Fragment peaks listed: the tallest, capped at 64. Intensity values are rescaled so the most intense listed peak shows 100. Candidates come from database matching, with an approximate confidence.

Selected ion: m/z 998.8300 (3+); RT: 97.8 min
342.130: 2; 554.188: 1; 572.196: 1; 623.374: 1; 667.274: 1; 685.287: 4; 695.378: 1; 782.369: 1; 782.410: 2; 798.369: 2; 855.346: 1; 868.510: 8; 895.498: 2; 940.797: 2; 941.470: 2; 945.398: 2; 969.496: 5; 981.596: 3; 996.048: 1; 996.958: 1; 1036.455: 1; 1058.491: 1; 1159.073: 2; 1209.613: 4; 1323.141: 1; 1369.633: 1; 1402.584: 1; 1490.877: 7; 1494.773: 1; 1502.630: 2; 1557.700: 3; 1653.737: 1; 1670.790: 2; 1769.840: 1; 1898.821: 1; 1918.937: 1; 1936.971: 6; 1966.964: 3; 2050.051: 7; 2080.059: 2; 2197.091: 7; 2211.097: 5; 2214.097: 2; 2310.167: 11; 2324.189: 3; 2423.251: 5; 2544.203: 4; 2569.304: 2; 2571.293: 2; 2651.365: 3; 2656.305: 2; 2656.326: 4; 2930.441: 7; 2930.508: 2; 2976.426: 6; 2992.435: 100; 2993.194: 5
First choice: SSYSM(ox)LLM(ox)LPDVMATLENAISPNHVTK
Match confidence: 90%
Molecular formula: C129H212N32O43S3
Cleavages seen: 12 of 26
Measured neutral mass: 2993.468 Da
Order not fixed by the main ion series: Y3-M5, P10-V12, A14-L16, E17-A19, P22-K27
Labelled peaks: 554.19 [b5-H2O+], 572.20 [b5+], 667.27 [b6-H2O+], 685.29 [b6+], 695.38 [y6+], 782.41 [y7+], 798.37 [b7+], 895.50 [y8+], 940.80 [y25+++], 945.40 [b8+], 1058.49 [b9+], 1209.61 [y11+], 1369.63 [b12+], 1494.77 [y14+], 1918.94 [y18-H2O+], 1936.97 [y18+], 2050.05 [y19+], 2197.09 [y20+], 2310.17 [y21+], 2423.25 [y22+]

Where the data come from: Digested with trypsin. MS/MS acquired on timsTOF Pro.